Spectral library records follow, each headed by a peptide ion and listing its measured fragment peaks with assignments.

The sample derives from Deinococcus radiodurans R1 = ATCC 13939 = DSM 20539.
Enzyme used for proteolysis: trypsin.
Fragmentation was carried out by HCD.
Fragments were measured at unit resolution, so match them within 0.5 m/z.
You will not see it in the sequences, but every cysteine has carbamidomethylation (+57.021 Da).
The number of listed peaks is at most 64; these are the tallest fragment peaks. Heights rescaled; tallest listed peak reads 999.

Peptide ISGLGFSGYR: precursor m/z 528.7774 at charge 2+
110.2|204
120.2|401 [imm. F]
129.2|448
130.2|322
136.1|195 [imm. Y]
143.2|545
147.2|250
153.1|225
159.1|368
171.2|495
173.1|528 [a2]
175.2|602 [y1]
185.2|288
187.2|917
199.2|315
200.2|198
201.2|637 [b2]
213.2|227
215.2|278
228.3|194
229.3|251
235.3|665
240.2|341 [b3-H2O]
258.3|421 [b3]
267.2|251
268.1|264
271.2|225
283.2|326
286.2|477
288.3|294
339.3|208
343.3|290 [a4]
357.2|296
361.7|206
371.2|210 [b4]
425.1|221
442.4|298
456.4|231
463.1|203
474.4|342
475.3|303
482.3|203 [y4]
493.3|228
495.3|196
498.5|204
511.2|782
520.3|291
545.4|560
555.5|220
557.4|307 [b6-H2O]
617.1|261
673.6|999
679.5|207
685.5|285
686.4|669 [y6]
687.4|278 [y6 iso1]
771.5|478
772.6|729
857.7|354
887.7|262
888.7|460
943.6|417 [y9]
944.7|296 [y9 iso1]
956.7|214
Estimated confidence: 98%

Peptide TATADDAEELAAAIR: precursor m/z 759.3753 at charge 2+
129.1|140
136.2|99
145.2|372 [a2]
159.1|105
169.3|98
173.1|285 [b2]
175.2|103 [y1]
183.3|119
203.2|124
211.2|288
217.2|107
227.2|199
228.2|118
229.2|116
245.2|119
256.2|110 [b3-H2O]
274.1|145 [b3]
288.2|247 [y2]
299.6|132
302.1|142
312.2|127
327.3|161 [b4-H2O]
342.4|132 [y3-NH3]
344.3|999
345.2|393
355.2|97
359.2|147 [y3]
369.3|102
387.3|388
411.5|123
412.3|148 [y4-H2O]
428.1|120
430.4|116 [y4]
438.1|96
445.1|96
456.3|108
459.9|118
461.1|109
469.4|97
470.3|103
472.4|125 [y9(2+)]
492.8|131
501.5|282 [y5]
516.5|97
530.3|119
555.4|96
557.0|97
588.5|315
589.3|381
628.4|138 [b7-H2O]
741.2|124
743.6|256 [y7]
815.6|108
872.7|466 [y8]
873.9|122 [y8 iso1]
943.7|375 [y9]
962.6|107
1058.7|416 [y10]
1059.7|159 [y10 iso1]
1173.8|697 [y11]
1174.8|185 [y11 iso1]
1244.8|230 [y12]
1245.9|139 [y12 iso1]
1345.9|153 [y13]
Estimated confidence: 99%

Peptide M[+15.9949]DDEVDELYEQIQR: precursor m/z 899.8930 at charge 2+
175.2|330 [y1]
187.2|416
199.2|493
200.3|379
216.2|378
217.1|436
230.1|443
262.2|348
263.2|532 [b2]
277.2|423
296.1|455
314.0|393
353.2|700
360.1|323
375.3|323
378.2|832 [b3]
382.1|326
415.0|343
428.4|511
432.2|351
438.1|409
442.8|496
447.4|360
448.3|642
451.1|419
456.4|431
490.3|371
491.4|329
497.4|417
507.2|539 [b4]
508.2|320
523.2|333
542.3|322
543.2|482
544.5|962 [y4]
561.2|354
586.1|421
611.3|673
631.5|517
673.2|477
684.3|332
712.5|403
720.4|382
730.6|519
731.7|521
758.7|323
759.6|352
764.2|734
778.5|358
805.7|386
836.7|592 [y6]
843.6|442
863.4|394
879.5|409
880.5|440
882.6|387
1012.7|433
1125.7|988
1193.8|999 [y9]
1194.8|675 [y9 iso1]
1292.8|803 [y10]
1294.0|434 [y10 iso1]
1325.0|544
1425.1|348
Estimated confidence: 99%

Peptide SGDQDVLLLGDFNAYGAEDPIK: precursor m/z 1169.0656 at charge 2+
183.3|312
252.3|339
260.1|328 [b3 or y2]
305.6|176
311.0|182
341.2|270
357.0|426
388.2|309 [b4]
400.1|226
472.3|482 [y4]
473.3|188 [y4 iso1]
485.1|615 [b5-H2O]
499.3|176
503.4|252 [b5]
504.2|205
517.2|257
544.2|288
560.4|202
572.2|237
584.3|288 [b6-H2O or y5-NH3]
602.3|324 [b6]
605.6|257
611.3|252
616.5|201
651.3|242
672.5|178 [y6]
673.4|321
674.3|244
680.2|271
683.7|206
697.3|222 [b7-H2O]
729.5|201 [y7]
748.0|261
779.3|190
787.6|255
815.5|274
828.5|244 [b8]
852.5|225
862.4|229
888.8|348
892.4|298 [y8]
902.1|264
945.7|287 [y9-H2O]
950.7|293
960.6|175
973.3|174
1040.5|275
1089.6|221
1151.5|261
1153.7|215
1160.7|458
1281.9|189
1340.0|255
1397.0|999 [y13]
1397.9|424 [y13 iso1]
1417.0|276
1482.9|371
1510.0|427 [y14]
1511.0|274 [y14 iso1]
1512.3|238
1623.1|342 [y15]
1736.3|238
1737.1|205
1738.1|257
Estimated confidence: 99%